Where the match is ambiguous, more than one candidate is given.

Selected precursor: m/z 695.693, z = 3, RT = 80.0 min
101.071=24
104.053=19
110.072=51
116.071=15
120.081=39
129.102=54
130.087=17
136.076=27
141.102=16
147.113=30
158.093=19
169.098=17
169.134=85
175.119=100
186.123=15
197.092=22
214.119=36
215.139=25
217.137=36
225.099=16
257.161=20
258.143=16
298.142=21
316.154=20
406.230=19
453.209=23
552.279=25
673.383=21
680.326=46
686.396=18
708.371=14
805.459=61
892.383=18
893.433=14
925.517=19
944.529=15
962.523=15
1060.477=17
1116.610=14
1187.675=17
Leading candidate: HSVEVQVNVMSENILTGTK 90%
Modified residues: none
Formula: C88H149N25O31S
Theoretical neutral mass: 2084.0572 Da
Bonds covered: 6 of 18
Protein's organism: Felis catus
Neutral mass: 2084.057 Da
Order taken from the database: H1-S2, V3-E4, Q6-M10, S11-L15, T16-T18
Assignments: 147.113 y1 +K, 406.230 y4 +TGT, 962.523 y9, 225.099 b2 +HS, 453.209 b4 +VE, 552.279 b5 +V, 129.102 y1-H2O, 130.087 y1-NH3, 116.071 y2-NH3²⁺, 101.071 immonium Q, 104.053 immonium M, 110.072 immonium H

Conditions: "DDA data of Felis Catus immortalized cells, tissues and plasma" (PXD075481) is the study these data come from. The sample under study is from Felis catus. Sample conditions: material: brain tissue; health: healthy. The enzyme used for digestion was trypsin. The instrument in this experiment was Q Exactive HF; ions were fragmented by HCD.